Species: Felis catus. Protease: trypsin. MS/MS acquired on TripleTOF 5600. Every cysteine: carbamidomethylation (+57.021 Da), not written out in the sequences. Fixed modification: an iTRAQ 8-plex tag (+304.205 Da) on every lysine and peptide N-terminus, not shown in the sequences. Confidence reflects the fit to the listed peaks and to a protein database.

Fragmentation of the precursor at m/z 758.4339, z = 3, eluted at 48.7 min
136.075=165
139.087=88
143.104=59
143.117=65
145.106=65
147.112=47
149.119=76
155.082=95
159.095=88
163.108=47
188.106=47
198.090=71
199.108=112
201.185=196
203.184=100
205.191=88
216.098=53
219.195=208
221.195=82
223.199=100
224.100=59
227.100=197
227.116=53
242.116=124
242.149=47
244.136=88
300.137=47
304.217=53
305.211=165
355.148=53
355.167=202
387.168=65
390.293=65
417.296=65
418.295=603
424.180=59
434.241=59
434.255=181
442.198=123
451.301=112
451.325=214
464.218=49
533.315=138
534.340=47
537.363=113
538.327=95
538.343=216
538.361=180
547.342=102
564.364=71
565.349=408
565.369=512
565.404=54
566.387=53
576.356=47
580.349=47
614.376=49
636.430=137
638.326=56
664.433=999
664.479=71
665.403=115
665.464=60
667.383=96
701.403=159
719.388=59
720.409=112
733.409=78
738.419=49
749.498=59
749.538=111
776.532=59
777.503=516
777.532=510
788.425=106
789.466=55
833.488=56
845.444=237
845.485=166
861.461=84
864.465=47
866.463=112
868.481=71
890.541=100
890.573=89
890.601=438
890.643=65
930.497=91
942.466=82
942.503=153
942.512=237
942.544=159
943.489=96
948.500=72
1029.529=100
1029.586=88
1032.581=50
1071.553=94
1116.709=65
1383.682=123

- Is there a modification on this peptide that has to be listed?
  Modifications to report: none.

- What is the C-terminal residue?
  K, lysine.

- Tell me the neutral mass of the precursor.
  (m/z − 1.00728) × 3 = 2272.280 Da.

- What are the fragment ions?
  imm(Y) = 136.08, intact tag = 305.21, b1 = 418.30, y1 = 451.33, a2 = 537.36, y2 = 538.34, b2 = 565.37, a3 = 636.43, b3 = 664.43, y3 = 701.40, b4 = 777.50, b5 = 890.60, y6 = 942.51, b7 = 1116.71, y10 = 1383.68

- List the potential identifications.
  LFVLLPEQSPGSYSK
Assignment confidence: 99%

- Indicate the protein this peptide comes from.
  Ubiquitin carboxyl-terminal hydrolase 47 (USP47, A0ABI7XNR2), residues 824 to 838.

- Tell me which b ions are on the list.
  b1, b2, b3, b4, b5 and b7.

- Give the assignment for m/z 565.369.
  m/z 565.369 = b2; the first 2 residues (LF), charge 1+.

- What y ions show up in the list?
  y1, y2, y3, y6 and y10.